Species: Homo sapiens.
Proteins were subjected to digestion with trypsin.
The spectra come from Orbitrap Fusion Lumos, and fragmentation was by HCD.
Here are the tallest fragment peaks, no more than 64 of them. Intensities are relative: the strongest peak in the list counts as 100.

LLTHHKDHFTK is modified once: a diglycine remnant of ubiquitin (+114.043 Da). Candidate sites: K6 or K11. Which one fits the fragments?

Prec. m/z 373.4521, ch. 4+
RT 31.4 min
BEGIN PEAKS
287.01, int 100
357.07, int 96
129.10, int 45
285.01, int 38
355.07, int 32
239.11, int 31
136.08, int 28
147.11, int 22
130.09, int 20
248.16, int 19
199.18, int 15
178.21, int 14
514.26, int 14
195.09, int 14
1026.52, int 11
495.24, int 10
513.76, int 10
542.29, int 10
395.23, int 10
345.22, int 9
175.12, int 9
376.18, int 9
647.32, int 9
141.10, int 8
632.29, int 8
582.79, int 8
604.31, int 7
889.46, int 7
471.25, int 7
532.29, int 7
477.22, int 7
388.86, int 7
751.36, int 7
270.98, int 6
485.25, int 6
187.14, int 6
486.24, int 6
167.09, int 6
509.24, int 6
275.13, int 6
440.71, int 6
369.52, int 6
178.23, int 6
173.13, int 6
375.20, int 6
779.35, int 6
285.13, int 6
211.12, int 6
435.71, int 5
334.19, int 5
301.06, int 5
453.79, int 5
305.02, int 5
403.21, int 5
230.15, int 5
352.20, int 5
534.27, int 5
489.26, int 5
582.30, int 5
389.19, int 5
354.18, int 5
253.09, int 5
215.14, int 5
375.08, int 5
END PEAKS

K6 accounts for y1+ at 147.11, y2+ at 248.16 and y3+ at 395.23, which K11 cannot do. The modification resides on K6; written in full, LLTHHK(+114.04)DHFTK.

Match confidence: confident, 99%
Labelled peaks:
147.11 y1+
248.16 y2+
395.23 y3+
532.29 y4+
647.32 y5+
889.46 y6+
1026.52 y7+
513.76 y7++
582.30 y8++
129.10 y1-H2O+
130.09 y1-NH3+
230.15 y2-H2O+
471.25 b7-H2O++
199.18 a2+